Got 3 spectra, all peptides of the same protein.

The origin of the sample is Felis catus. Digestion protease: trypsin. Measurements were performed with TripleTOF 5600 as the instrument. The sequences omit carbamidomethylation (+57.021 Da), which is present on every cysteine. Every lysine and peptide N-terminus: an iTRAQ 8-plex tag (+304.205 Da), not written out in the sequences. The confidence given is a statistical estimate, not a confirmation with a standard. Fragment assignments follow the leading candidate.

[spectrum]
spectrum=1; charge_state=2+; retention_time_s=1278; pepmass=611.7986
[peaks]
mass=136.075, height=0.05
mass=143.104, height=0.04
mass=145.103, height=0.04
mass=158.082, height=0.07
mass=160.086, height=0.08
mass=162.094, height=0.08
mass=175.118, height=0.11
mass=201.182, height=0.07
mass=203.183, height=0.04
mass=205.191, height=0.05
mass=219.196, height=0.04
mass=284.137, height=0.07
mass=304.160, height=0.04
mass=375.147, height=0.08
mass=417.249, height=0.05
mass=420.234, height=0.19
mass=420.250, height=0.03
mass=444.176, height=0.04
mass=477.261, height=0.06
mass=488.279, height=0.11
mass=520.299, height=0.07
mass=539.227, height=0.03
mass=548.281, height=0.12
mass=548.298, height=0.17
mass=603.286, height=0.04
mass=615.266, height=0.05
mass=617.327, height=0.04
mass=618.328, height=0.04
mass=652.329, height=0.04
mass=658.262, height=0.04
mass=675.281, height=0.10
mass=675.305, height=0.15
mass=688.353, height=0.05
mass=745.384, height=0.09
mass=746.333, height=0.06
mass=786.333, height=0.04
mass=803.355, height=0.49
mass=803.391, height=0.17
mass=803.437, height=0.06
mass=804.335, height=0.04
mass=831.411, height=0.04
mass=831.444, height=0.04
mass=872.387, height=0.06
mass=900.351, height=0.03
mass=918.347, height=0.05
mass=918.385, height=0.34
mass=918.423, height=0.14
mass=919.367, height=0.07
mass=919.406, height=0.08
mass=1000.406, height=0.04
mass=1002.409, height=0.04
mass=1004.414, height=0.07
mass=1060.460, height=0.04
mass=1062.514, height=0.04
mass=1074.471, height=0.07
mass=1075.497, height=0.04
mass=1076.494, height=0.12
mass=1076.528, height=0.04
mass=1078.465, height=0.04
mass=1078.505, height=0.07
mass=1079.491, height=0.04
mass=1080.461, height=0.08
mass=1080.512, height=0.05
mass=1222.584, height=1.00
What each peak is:
* 175.118 = y1 +R
* 675.305 = y5
* 746.333 = y6 +A
* 803.355 = y7 +G
* 420.234 = b1 +D
* 477.261 = b2 +G
* 548.298 = b3 +A
* 831.444 = b5 +PW
* 375.147 = y3-17
* 786.333 = y7-17
* 520.299 = a3
* 803.437 = a5
* 603.286 = p-17^2
* 1222.584 = p
Proposed peptide: DGAPWCGR
Probability correct: 99%

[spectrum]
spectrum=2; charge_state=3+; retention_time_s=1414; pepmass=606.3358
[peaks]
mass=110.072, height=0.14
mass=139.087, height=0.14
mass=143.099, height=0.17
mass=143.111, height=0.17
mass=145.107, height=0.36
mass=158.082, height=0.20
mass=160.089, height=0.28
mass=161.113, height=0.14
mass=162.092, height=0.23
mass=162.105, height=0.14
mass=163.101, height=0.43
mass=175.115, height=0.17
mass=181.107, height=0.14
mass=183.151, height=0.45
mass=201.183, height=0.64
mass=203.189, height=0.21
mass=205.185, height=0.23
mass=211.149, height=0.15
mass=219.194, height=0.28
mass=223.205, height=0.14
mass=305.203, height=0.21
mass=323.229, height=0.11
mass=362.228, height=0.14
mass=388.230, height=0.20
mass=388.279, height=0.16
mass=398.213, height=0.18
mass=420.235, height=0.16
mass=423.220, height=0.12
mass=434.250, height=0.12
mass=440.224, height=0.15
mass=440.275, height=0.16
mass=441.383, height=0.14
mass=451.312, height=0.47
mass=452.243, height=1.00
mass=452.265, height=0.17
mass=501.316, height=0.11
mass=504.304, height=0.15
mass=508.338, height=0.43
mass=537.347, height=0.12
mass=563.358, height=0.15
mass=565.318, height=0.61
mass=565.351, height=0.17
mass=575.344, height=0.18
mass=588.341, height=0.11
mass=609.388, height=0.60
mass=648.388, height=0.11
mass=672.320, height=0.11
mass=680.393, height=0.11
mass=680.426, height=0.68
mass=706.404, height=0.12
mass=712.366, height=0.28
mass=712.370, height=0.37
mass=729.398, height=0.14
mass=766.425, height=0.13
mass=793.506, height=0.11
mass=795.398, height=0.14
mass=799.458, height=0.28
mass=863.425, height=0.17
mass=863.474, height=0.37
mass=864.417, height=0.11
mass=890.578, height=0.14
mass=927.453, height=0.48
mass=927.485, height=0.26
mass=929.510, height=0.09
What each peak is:
* 451.312 = y1 +K
* 508.338 = y2 +G
* 609.388 = y3 +T
* 305.203 = y3^2
* 680.426 = y4 +A
* 793.506 = y5 +I
* 890.578 = y6 +P
* 452.243 = b1 +M[Oxidation]
* 712.366 = b3 +IM[Oxidation]
* 927.453 = b5 +TN
* 795.398 = b4-18
* 537.347 = a2
Proposed peptide: M[Oxidation]IM[Oxidation]TNPIATGK
Probability correct: 99%

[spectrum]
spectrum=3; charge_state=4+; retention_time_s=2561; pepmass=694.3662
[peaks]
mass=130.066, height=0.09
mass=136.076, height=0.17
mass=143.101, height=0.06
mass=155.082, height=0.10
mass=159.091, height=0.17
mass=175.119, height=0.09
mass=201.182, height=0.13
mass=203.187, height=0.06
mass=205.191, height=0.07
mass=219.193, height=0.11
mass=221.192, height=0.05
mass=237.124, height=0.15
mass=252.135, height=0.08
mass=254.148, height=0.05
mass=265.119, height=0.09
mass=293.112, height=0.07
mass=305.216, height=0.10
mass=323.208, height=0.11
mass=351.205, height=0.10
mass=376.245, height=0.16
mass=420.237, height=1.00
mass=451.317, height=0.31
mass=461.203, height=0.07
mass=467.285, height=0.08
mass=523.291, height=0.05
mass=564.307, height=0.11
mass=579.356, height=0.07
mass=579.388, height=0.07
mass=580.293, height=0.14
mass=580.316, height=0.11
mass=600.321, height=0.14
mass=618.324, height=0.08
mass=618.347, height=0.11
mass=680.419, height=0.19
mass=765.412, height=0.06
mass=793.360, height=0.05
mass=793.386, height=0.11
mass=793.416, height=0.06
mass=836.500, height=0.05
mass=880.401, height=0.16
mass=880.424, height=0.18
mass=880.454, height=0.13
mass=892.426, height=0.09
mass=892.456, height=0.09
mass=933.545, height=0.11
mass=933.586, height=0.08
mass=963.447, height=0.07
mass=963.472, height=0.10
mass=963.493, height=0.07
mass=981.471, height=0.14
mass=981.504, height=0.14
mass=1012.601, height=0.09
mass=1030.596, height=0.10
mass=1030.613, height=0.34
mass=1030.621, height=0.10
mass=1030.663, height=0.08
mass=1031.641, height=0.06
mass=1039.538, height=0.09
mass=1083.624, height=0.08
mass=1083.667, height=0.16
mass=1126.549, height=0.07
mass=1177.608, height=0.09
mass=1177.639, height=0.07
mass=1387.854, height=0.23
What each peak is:
* 451.317 = y1 +K
* 579.388 = y2 +Q
* 680.419 = y3 +T
* 836.500 = y5 +GV
* 467.285 = y6^2 +P
* 1030.621 = y7 +P
* 420.237 = b1 +D
* 618.347 = b3 +PT
* 765.412 = b4 +F
* 880.424 = b5 +D
* 981.471 = b6 +T
* 1012.601 = y7-18
* 1083.667 = y8-18
* 600.321 = b3-18
* 963.472 = b6-18
* 1177.608 = b8-18
* 155.082 = internal PG
* 237.124 = internal TY-28
* 252.135 = internal PPG
* 254.148 = internal PGV
* 265.119 = internal TY
* 293.112 = internal YE
* 461.203 = internal PTFD
* 136.076 = immonium Y
* 159.091 = immonium W
Proposed peptide: DPTFDTITYEWAPPGVTQK
Probability correct: 99%

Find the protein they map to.
LIM and cysteine rich domains 1 (LMCD1, A0ABI7VXJ9).

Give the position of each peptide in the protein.
MIMTNPIATGK (99-109), DPTFDTITYEWAPPGVTQK (110-128), DGAPWCGR (289-296).

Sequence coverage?
The coverage comes to 38 of 363 residues, or 10%.